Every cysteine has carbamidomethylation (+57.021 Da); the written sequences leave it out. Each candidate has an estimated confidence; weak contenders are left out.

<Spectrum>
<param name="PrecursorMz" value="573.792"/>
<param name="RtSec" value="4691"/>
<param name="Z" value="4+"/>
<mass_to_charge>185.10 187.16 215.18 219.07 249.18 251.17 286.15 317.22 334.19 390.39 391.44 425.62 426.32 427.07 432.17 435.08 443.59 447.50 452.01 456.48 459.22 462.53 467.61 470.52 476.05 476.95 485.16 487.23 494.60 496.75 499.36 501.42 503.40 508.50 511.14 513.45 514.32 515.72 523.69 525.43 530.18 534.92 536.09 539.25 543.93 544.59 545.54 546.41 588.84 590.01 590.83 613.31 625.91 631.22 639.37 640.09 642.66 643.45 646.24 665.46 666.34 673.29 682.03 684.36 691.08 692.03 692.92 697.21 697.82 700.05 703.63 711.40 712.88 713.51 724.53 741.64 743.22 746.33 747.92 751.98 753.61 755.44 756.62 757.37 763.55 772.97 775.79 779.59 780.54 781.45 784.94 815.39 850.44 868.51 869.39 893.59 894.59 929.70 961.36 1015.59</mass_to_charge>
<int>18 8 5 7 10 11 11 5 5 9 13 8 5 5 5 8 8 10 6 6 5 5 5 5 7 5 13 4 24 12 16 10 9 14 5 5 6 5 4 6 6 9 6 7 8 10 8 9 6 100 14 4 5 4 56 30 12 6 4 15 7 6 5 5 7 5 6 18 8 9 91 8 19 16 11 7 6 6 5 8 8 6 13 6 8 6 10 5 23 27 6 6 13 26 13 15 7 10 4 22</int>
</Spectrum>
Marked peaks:
590.01: y10^2
703.63: y18^3
639.37: y11^2
781.45: b7
868.51: b8
780.54: y6
1015.59: b9
712.88: y12^2
185.10: b2
665.46: y5
893.59: y7
508.50: b9^2
869.39: b8 13C
850.44: b8-18
391.44: b7^2
756.62: y13^2
724.53: b6
929.70: y16^2
447.50: y7^2
390.39: y3
894.59: y7 13C
666.34: y5 13C
Possible sequences:
1. ALLHCEGSFVADVIDFKGWK - 99%
PTMs: only the fixed ones
Monoisotopic mass: 2291.1409 Da
Share of listed intensity explained: 47%
Bonds covered: 11 of 19
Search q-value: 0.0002
Observed mass: 2291.139 Da
Residues the ladder does not order: A1-L2, L3-H4, C5-E6, A11-V13, F16-K17, G18-K20

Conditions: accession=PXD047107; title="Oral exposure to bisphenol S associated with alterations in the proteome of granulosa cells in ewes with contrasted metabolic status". The sample derives from Ovis aries. Conditions of this sample: strain: Ile-de-France; material: granulosa cells from preovulatory follicles; fraction: gel band 1. The proteins were cleaved with trypsin. Instrument | LTQ Orbitrap Velos. Fragments were measured at unit resolution, so match them within 0.5 m/z.